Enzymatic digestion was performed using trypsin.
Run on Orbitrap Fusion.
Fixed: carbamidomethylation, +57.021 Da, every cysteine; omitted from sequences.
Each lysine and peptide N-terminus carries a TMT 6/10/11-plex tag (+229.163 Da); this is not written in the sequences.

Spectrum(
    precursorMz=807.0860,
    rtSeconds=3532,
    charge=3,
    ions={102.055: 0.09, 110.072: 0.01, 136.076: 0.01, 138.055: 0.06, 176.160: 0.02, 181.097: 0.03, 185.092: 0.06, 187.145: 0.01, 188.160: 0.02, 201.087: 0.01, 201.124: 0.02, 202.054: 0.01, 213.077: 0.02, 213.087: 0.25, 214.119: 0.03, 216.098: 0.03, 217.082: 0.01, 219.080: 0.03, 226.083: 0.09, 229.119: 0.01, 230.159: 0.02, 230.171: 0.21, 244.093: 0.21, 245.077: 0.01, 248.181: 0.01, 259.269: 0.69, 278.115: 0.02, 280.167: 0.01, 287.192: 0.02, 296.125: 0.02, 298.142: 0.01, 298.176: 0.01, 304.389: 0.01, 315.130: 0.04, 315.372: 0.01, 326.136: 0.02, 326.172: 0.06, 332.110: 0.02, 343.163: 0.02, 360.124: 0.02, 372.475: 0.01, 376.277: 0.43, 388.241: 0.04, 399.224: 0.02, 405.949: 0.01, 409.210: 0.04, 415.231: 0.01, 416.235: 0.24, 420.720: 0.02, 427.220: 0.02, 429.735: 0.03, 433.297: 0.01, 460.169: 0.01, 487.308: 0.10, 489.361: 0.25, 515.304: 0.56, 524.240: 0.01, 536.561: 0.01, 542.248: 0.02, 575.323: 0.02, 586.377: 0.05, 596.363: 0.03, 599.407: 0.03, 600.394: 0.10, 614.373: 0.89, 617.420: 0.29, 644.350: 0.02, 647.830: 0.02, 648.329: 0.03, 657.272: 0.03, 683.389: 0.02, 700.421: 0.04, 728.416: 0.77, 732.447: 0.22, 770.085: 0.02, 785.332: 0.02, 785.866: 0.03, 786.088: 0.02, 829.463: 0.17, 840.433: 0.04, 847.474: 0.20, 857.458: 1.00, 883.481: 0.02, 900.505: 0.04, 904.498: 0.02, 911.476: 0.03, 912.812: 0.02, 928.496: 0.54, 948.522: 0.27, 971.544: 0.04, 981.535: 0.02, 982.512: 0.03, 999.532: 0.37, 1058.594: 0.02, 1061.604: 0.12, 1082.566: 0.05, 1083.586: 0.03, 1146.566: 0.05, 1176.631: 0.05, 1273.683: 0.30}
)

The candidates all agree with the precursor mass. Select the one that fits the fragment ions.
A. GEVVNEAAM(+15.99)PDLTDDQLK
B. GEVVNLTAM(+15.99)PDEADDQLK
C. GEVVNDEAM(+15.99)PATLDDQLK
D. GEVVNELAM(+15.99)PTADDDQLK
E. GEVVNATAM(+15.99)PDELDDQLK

GEVVNEAAM(+15.99)PDLTDDQLK, listed as A. Matched b and y ions per candidate: 18 for A, 10 for B, 11 for C, 11 for D and 12 for E.

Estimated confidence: confident, 99%
Peak identities: 376.277: y1; 489.361: y2; 617.420: y3; 732.447: y4; 847.474: y5; 948.522: y6; 1061.604: y7; 1176.631: y8; 1273.683: y9; 287.192: b1; 416.235: b2; 515.304: b3; 614.373: b4; 728.416: b5; 857.458: b6; 928.496: b7; 999.532: b8; 1146.566: b9; 599.407: y3-H2O; 600.394: y3-NH3; 829.463: y5-H2O; 415.231: y5-H2O++; 596.363: b4-H2O; 840.433: b6-NH3; 911.476: b7-NH3; 982.512: b8-NH3; 1082.566: b9-CH4SO; 388.241: a2; 487.308: a3; 586.377: a4; 700.421: a5; 900.505: a7; 971.544: a8; 185.092: internal PD-CO; 201.087: internal EA; 201.124: internal EV-CO; 213.087: internal PD; 214.119: internal VN; 216.098: internal NE-CO; 217.082: internal TD; 219.080: internal AM(+15.99); 226.083: internal NE-H2O; 229.119: internal EV; 244.093: internal NE; 315.130: internal NEA; 326.172: internal PDL; 332.110: internal TDD; 343.163: internal VNE; 360.124: internal M(+15.99)PD; 427.220: internal PDLT; 460.169: internal TDDQ; 542.248: internal PDLTD; 657.272: internal PDLTDD; 102.055: immonium E; 230.171: whole tag